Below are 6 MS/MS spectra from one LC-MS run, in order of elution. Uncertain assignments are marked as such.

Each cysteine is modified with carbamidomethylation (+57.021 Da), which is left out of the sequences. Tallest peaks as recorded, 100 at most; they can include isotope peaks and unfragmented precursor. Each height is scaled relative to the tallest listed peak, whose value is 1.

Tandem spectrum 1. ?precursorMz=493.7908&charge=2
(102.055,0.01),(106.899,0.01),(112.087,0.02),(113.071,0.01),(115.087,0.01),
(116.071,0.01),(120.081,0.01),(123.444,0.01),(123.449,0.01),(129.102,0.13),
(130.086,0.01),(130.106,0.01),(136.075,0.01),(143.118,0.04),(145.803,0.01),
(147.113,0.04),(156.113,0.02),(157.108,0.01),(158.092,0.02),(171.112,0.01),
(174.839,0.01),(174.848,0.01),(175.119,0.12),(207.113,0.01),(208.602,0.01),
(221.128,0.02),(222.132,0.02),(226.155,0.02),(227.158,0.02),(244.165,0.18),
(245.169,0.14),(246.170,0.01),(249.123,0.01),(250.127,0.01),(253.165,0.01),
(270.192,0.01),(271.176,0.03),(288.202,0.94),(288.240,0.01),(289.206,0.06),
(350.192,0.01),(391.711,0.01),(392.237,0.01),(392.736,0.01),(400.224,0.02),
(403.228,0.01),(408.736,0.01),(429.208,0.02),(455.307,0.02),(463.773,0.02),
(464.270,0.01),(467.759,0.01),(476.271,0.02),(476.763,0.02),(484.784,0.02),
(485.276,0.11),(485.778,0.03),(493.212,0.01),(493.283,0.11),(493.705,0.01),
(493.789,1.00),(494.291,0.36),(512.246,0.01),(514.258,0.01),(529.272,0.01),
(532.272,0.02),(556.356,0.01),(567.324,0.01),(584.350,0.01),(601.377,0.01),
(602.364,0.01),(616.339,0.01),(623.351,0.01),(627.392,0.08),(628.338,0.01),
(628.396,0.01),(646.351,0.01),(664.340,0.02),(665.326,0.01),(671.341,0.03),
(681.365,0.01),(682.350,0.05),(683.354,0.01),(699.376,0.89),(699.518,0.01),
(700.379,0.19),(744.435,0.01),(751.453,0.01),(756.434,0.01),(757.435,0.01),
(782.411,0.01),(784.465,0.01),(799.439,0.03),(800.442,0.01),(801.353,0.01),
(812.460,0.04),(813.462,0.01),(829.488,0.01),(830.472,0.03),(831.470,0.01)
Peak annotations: 175.12 [y1 +R], 288.20 [y2 +L], 403.23 [y3 +D], 532.27 [y4 +E], 408.74 [y6++ +KR], 171.11 [b2 +GL], 455.31 [b4 +KR], 584.35 [b5 +E], 699.38 [b6 +D], 350.19 [b6++], 812.46 [b7 +L], 157.11 [y1-H2O], 158.09 [y1-NH3], 270.19 [y2-H2O], 271.18 [y2-NH3], 514.26 [y4-H2O], 671.34 [y5-NH3], 799.44 [y6-NH3], 400.22 [y6-NH3++], 567.32 [b5-NH3], 681.37 [b6-H2O], 682.35 [b6-NH3], 143.12 [a2], 556.36 [a5], 784.47 [a7], 484.78 [p-H2O++], 485.28 [p-NH3++], 493.79 [p++], 529.27 [int KRED], 102.06 [imm E], 112.09 [imm R-NH3], 289.21 [y2 M+1], 485.78 [p-NH3++ M+1], 494.29 [p++ M+1], 683.35 [b6-NH3 M+1], 700.38 [b6 M+1], 800.44 [y6-NH3 M+1], 813.46 [b7 M+1]
Peptide: GLKREDLR
Conf.: 0.99
Mods: none | Elemental formula: C41H75N15O13 | Calculated mass: 985.5669 Da

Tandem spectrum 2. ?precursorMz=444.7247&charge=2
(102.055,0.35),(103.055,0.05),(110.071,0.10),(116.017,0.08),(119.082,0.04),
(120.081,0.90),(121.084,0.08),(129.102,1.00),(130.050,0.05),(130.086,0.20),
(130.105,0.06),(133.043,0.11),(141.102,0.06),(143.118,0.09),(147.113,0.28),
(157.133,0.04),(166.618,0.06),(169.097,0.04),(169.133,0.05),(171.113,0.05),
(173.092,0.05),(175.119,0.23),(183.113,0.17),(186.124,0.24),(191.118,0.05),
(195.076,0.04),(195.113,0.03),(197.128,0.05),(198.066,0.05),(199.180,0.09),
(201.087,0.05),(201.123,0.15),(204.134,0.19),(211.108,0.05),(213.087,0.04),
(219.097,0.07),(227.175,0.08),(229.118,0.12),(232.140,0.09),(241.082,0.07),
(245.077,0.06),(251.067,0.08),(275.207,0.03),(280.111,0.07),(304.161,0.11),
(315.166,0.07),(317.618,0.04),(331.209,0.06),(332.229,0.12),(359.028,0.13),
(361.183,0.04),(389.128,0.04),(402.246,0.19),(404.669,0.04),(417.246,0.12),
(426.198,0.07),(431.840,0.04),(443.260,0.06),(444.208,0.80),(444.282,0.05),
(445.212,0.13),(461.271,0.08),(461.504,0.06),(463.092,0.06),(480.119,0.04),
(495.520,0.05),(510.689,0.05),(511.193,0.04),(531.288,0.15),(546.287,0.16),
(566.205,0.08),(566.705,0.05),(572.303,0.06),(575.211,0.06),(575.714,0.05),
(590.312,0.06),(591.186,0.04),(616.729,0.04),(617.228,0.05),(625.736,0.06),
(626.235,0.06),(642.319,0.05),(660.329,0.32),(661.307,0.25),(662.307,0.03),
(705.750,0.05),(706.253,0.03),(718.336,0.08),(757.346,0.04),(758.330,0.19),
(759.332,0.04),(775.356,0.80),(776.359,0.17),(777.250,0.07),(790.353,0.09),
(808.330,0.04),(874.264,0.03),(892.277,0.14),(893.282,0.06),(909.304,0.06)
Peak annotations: 175.12 [y1 +R], 232.14 [y2 +G], 331.21 [y3 +V], 402.25 [y4 +A], 531.29 [y5 +E], 660.33 [y6 +E], 775.36 [y7 +D], 229.12 [b2 +LD], 642.32 [y6-H2O], 757.35 [y7-H2O], 758.33 [y7-NH3], 211.11 [b2-H2O], 201.12 [a2], 102.06 [imm E], 759.33 [y7-NH3 M+1], 776.36 [y7 M+1]
Peptide: LDEEAVGR
Conf.: 0.98
Mods: none | Elemental formula: C36H61N11O15 | Calculated mass: 887.4349 Da

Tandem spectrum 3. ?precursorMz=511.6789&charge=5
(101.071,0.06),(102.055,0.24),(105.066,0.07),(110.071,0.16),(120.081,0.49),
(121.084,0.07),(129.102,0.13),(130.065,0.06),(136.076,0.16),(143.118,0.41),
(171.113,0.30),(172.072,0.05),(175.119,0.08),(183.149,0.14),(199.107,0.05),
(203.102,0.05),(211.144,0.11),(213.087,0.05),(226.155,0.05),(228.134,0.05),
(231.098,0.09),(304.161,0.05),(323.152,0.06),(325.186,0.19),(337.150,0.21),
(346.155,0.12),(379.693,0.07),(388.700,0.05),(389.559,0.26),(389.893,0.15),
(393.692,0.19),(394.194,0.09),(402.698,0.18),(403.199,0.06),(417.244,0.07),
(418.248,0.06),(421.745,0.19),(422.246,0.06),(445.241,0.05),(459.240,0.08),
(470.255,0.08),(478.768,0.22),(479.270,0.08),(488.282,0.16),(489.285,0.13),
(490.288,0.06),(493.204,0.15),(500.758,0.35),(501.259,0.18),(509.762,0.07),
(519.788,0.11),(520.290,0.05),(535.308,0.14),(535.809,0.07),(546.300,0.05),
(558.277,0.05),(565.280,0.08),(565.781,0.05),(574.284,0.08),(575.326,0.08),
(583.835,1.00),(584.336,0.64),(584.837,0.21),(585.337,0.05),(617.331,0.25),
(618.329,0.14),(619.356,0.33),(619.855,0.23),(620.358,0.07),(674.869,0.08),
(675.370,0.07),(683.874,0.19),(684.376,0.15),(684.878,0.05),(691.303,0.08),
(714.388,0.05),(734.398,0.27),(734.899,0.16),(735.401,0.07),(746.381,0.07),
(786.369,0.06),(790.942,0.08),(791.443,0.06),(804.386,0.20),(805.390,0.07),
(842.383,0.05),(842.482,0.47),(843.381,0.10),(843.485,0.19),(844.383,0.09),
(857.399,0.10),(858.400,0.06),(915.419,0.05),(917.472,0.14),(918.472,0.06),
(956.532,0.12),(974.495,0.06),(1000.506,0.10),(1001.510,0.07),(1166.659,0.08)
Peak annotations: 546.30 [y4], 617.33 [y5 +A], 842.48 [y7 +PK], 421.75 [y7++], 956.53 [y8 +N], 478.77 [y8++], 535.31 [y9++ +L], 1166.66 [y10 +P], 583.84 [y10++], 389.56 [y10+++], 619.36 [y11++ +A], 683.87 [y12++ +E], 734.40 [y13++ +T], 790.94 [y14++ +L], 171.11 [b2 +VA], 974.50 [b9], 129.10 [y1-H2O], 470.26 [y8-NH3++], 575.33 [y10-NH3++], 674.87 [y12-H2O++], 323.15 [b6-H2O++], 143.12 [a2], 183.15 [int PL-CO], 199.11 [int PT], 203.10 [int TE-CO], 211.14 [int PL], 213.09 [int TE-H2O], 226.16 [int PK], 228.13 [int LN], 231.10 [int TE], 325.19 [int PLN], 493.20 [int PEEH], 691.30 [int PEEHPT], 102.06 [imm E], 110.07 [imm H], 389.89 [y10+++ M+1], 422.25 [y7++ M+1], 479.27 [y8++ M+1], 535.81 [y9++ M+1], 584.34 [y10++ M+1], 584.84 [y10++ M+2], 585.34 [y10++ M+3], 618.33 [y5 M+1], 619.86 [y11++ M+1], 620.36 [y11++ M+2], 675.37 [y12-H2O++ M+1], 684.38 [y12++ M+1], 684.88 [y12++ M+2], 734.90 [y13++ M+1], 735.40 [y13++ M+2], 791.44 [y14++ M+1], 843.49 [y7 M+1]
Peptide: VAPEEHPTLLTEAPLNPKANREK
Conf.: 0.99
Mods: none | Elemental formula: C112H184N32O36 | Calculated mass: 2553.3551 Da

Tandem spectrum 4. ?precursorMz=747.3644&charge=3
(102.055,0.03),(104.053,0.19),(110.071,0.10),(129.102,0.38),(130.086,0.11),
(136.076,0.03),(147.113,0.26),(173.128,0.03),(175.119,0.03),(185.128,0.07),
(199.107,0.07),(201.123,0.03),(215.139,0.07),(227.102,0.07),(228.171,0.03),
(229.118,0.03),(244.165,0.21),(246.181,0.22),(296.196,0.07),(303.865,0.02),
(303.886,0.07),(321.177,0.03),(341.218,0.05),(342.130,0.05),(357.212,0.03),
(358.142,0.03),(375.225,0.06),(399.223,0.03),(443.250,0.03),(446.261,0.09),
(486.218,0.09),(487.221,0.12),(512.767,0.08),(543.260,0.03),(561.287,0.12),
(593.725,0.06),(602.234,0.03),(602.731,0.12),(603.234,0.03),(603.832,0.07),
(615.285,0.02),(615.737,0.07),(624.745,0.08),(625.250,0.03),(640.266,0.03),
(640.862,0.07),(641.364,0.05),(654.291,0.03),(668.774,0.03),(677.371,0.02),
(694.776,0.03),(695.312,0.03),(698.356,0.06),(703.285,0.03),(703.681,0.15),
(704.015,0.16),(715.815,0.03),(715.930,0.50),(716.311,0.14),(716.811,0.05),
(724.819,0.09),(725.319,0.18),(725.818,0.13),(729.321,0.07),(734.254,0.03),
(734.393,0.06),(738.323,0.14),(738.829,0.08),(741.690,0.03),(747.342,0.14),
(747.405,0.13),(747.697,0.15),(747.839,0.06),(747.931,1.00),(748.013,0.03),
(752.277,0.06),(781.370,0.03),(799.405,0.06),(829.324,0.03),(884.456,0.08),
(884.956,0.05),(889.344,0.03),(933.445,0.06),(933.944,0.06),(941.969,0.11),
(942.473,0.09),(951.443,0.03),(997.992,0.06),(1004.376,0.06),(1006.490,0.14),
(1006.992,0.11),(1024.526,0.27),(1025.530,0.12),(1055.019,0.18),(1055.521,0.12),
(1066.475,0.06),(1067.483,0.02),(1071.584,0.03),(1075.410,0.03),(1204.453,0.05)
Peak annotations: 147.11 [y1 +K], 244.17 [y2 +P], 1024.53 [y8], 512.77 [y8++], 640.86 [y10++ +KK], 799.41 [y13++ +SDD], 884.46 [y15++ +GL], 941.97 [y16++ +D], 1006.49 [y17++ +E], 1055.02 [y18++ +P], 703.68 [y18+++], 358.14 [b3 +MPE], 129.10 [y1-H2O], 130.09 [y1-NH3], 741.69 [p-NH3+++], 342.13 [int PED], 781.37 [int PFKCFT], 102.06 [imm E], 104.05 [imm M], 641.36 [y10++ M+1], 704.02 [y18+++ M+1], 884.96 [y15++ M+1], 942.47 [y16++ M+1], 1006.99 [y17++ M+1], 1025.53 [y8 M+1], 1055.52 [y18++ M+1]
Peptide: MPEDGLSDDKKPFKCFTPK
Conf.: 0.98
Mods: only the fixed ones | Elemental formula: C99H154N24O31S2 | Calculated mass: 2239.0653 Da

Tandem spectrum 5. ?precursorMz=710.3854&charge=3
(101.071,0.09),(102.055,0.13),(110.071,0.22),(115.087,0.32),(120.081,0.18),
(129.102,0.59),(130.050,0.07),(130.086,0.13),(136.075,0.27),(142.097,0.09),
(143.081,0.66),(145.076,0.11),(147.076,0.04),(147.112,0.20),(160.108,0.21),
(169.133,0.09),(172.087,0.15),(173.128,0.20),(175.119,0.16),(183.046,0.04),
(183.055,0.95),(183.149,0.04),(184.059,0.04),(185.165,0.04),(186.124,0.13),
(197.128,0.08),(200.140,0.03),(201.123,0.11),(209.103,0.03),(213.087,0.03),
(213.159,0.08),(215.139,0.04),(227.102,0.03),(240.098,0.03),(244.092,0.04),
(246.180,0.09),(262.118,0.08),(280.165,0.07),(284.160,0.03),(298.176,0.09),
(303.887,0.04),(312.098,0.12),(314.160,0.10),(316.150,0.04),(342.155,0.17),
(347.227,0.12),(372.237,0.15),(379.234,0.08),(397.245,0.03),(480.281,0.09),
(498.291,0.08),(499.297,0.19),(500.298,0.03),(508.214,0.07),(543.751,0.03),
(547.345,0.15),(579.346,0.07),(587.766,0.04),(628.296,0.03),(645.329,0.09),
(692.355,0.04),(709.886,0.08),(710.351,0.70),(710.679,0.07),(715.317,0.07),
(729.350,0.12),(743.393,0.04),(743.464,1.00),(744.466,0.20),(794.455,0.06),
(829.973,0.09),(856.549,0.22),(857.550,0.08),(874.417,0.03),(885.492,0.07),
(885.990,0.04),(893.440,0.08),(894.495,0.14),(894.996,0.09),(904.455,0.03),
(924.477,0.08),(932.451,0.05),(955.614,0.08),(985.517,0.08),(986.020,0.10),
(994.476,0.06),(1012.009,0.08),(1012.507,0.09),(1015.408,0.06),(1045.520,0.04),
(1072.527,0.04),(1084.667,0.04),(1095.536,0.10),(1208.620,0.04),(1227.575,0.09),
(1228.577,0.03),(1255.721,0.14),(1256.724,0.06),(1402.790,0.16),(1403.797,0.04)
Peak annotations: nothing assigned
Peptide: no peptide assigned

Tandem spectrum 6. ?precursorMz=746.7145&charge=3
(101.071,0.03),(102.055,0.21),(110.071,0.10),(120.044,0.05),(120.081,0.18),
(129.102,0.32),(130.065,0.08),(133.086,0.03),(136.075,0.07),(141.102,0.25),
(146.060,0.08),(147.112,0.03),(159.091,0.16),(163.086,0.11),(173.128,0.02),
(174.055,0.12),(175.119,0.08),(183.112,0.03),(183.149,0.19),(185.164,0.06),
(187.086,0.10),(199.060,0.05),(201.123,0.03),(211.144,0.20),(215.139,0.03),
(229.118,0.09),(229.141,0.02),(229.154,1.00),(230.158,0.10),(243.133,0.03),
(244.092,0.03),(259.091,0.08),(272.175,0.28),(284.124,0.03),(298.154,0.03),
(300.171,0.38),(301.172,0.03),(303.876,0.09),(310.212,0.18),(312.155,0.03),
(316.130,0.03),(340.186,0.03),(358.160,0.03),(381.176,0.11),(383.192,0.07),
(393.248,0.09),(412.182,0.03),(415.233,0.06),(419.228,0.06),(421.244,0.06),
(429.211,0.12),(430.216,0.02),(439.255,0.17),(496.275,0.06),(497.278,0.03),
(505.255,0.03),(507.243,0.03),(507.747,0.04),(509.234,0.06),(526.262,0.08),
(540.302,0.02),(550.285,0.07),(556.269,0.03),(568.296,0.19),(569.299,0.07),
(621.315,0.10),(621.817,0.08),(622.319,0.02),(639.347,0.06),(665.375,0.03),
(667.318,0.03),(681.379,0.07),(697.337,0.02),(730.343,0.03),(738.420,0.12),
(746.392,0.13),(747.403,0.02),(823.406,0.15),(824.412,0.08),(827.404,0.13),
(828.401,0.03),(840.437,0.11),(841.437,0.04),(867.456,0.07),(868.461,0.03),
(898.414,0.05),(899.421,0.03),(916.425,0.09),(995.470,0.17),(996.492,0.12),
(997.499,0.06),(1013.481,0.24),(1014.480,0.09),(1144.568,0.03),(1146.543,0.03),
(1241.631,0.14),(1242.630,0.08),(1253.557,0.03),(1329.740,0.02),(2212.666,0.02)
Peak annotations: nothing assigned
Peptide: not identified

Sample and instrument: The material is from Homo sapiens. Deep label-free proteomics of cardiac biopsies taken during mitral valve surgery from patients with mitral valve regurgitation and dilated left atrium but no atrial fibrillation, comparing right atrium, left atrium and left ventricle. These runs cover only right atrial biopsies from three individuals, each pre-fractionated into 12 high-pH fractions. Experimental condition: material: right atrium biopsy; clinical group: mitral valve regurgitation; fraction: 4. The proteins underwent trypsin digestion. Data were collected with HCD fragmentation on Q Exactive.